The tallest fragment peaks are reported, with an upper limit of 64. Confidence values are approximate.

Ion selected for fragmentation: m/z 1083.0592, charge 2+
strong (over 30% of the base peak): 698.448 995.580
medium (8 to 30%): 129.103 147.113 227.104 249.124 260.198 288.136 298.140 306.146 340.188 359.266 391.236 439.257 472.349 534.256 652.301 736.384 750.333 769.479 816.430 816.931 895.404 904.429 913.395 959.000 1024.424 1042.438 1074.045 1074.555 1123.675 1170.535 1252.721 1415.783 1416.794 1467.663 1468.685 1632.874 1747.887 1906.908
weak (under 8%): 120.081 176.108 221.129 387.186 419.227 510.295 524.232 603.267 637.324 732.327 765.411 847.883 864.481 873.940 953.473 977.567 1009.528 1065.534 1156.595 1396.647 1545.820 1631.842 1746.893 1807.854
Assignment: FTGIDSEYEKPEAPELVLK (0.99)
Modifications: none | Calculated mass: 2164.0940 Da | Error: +4.6 ppm | Bond coverage: 15 of 18 | Protein: Bifunctional 3'-phosphoadenosine 5'-phosphosulfate synthase 1 (PAPSS1, O43252) | Neutral mass: 2164.104 Da
Marked peaks: y9 = 995.580 | y6 = 698.448 | y2 = 260.198 | y10 = 1123.675 | p-NH3^2+ = 1074.555 | y11 = 1252.721 | b3-H2O = 288.136 | b13 = 1467.663 | a4 = 391.236 | b10 = 1170.535 | y3 = 359.266 | y12 M+1 = 1416.794 | y1-H2O = 129.103 | p-H2O^2+ = 1074.045 | y14^2+ M+1 = 816.931 | b9 = 1042.438 | y7 = 769.479 | y4 = 472.349 | b5 = 534.256 | y14^2+ = 816.430 | y12 = 1415.783 | int. PE = 227.104 | y1 = 147.113 | b2 = 249.124 | b3 = 306.146 | int. PEA = 298.140 | y17^2+ = 959.000 | b16-NH3^2+ = 895.404 | b7 = 750.333 | y15 M+1 = 1747.887 | int. PELV = 439.257 | b8 = 913.395 | int. PEL = 340.188 | b9-H2O = 1024.424 | y14 = 1631.842 | y18^2+ = 1009.528 | int. TGID = 387.186 | y15^2+ = 873.940 | a2 = 221.129 | y15 = 1746.893 | b17^2+ = 953.473 | b4 = 419.227 | b12 = 1396.647 | b7-H2O = 732.327 | int. PEAPEL = 637.324 | Imm-F = 120.081 | y9-H2O = 977.567

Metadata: Sample origin: Homo sapiens. Method used for fragmentation: HCD.